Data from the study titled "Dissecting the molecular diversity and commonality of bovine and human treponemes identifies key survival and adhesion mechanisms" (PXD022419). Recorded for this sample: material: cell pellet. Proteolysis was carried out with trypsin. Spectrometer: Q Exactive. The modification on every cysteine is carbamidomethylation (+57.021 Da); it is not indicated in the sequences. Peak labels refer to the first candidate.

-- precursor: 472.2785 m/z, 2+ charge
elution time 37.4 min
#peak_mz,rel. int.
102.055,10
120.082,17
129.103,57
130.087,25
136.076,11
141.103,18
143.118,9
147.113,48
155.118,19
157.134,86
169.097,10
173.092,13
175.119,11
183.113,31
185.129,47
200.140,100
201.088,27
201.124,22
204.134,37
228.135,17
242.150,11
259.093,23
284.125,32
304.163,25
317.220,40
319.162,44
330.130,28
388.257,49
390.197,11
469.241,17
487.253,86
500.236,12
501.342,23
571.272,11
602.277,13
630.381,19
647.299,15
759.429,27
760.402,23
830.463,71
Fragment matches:
ion	m/z
y1 +K	147.113
y3 +GI	317.220
y4 +A	388.257
y5 +I	501.342
y6 +E	630.381
y7 +E	759.429
y8 +A	830.463
b2 +IA	185.129
y1-H2O	129.103
y1-NH3	130.087
a2	157.134
internal IAG	242.150
internal AEE	330.130
Imm-E	102.055
First choice: IAEEIAGIK 0.99
PTMs: none
Mass error: +4.1 ppm
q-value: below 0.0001
Protein match: Uncharacterized protein (FUT82_10830, A0A0B7GVH1)
Position in protein: 375-383